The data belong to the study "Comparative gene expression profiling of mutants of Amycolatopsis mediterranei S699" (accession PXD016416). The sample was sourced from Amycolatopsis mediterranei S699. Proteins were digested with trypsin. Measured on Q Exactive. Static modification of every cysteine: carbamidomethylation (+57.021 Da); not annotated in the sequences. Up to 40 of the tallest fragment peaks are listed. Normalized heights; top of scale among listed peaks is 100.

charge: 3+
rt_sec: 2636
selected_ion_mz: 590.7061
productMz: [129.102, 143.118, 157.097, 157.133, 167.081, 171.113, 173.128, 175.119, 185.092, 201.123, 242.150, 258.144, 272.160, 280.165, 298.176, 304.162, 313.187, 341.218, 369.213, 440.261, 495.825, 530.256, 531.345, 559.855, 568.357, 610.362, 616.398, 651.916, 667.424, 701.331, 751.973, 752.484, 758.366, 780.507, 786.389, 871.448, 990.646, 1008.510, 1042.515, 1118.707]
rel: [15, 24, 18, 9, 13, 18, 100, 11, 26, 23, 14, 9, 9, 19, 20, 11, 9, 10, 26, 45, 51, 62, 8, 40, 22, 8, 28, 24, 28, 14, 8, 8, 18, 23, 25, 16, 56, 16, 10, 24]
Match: VAPSLAIGAPIIVKPAPR
Confidence: 0.99
Modifications: none
Chemical formula: C83H144N22O20
Theoretical neutral mass: 1769.0927 Da
Precursor mass error: +2.1 ppm
Bond coverage: 12 of 17
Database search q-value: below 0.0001
Matched peaks:
990.65	y9
495.83	y9(2+)
440.26	y4
559.86	y11(2+)
616.40	y12(2+)
667.42	y6
369.21	internal APSL
185.09	internal PS
651.92	y13(2+)
143.12	a2
1118.71	y11
780.51	y7
568.36	y5
298.18	internal PSL
280.17	internal PSL-18
171.11	b2
157.10	internal PS-28
242.15	internal AIG
167.08	internal PS-18
175.12	y1
313.19	internal AIGA
272.16	internal SLA
751.97	y15(2+)
531.35	y10(2+)
Another precursor seems to contribute: TVGIEYTHILDPEER (3+), giving b2 201.12, b3 258.14, y2 304.16, y4 530.26, y6 758.37, y7 871.45, y8 1008.51